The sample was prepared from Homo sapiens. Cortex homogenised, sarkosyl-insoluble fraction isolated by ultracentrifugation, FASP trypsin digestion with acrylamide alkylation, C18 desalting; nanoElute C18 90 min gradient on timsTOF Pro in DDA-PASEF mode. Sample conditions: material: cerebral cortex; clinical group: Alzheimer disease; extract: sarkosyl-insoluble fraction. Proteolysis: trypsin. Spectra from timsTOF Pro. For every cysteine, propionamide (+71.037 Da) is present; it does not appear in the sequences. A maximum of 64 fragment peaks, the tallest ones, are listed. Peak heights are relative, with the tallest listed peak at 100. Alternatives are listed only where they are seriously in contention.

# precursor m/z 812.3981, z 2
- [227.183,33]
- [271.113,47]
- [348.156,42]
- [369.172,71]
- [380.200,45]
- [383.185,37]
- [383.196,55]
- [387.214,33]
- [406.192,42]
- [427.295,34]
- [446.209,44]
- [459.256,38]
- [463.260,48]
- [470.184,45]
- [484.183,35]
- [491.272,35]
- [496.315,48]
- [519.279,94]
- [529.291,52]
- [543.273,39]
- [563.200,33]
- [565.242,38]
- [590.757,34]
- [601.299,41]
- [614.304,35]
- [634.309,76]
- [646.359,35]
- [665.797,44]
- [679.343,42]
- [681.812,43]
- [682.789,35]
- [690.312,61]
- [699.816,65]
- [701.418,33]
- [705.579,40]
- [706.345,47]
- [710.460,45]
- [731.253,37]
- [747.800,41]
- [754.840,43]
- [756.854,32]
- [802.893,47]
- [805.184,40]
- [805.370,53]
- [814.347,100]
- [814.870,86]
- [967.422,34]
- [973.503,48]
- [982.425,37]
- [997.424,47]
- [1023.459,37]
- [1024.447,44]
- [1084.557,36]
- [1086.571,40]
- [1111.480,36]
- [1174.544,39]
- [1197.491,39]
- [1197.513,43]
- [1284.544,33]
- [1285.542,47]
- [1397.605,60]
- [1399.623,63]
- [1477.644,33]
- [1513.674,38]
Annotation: 519.279 = y5 | 634.309 = y6 | 690.312 = y14-H2O^2+ | 1397.605 = y14 | 496.315 = b5-H2O | 1285.542 = y13 iso1 | 1197.513 = y12 | 406.192 = y4 | 1023.459 = y10 | 590.757 = y12-NH3^2+ | 427.295 = b4 | 1284.544 = y13
Peptide call: ILLSSSGCSADIDSGK [high]
Modifications: only the fixed ones
Mass error: -0.3 ppm
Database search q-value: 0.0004
From protein: Volume-regulated anion channel subunit LRRC8B (LRRC8B, Q6P9F7)
Location: 188-203
Order not fixed by the main ion series: G7-A10, D13-K16